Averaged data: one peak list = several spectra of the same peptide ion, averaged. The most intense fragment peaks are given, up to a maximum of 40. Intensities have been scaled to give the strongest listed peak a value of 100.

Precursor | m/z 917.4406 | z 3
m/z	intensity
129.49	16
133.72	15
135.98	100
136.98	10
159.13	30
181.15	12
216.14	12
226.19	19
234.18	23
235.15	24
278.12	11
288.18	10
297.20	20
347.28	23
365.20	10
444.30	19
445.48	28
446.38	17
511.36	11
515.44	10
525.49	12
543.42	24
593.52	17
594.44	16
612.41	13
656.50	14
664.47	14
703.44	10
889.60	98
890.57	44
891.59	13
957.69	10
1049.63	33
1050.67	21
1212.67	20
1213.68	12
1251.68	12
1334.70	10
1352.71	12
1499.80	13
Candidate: GGYSQFTPHYITWYC(cam)PQAFVISK (prob. 99%)
Molecular formula: C131H180N30O34S | Explained intensity: 71% | Order not fixed by the main ion series: G1-Y3, Q5-I11, P16-Q17, S22-K23
Ions assigned: imm. Y 135.98; imm. W 159.13; y2-H2O 216.14; y2 234.18; b3 278.12; y5(2+) 297.20; y3 347.28; b4 365.20; y8(2+) 445.48; y4 446.38; y9(2+) 525.49; y5 593.52; y6 664.47; y8 889.60; y8+i 890.57; y9 1049.63; y9+i 1050.67; y10 1212.67; y10+i 1213.68; b11 1251.68; b12-H2O 1334.70; b12 1352.71; y12 1499.80

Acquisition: The biological source of the sample is Zea mays. Fragmentation was done with HCD. Low-resolution MS/MS; allow 0.5 m/z on fragment masses.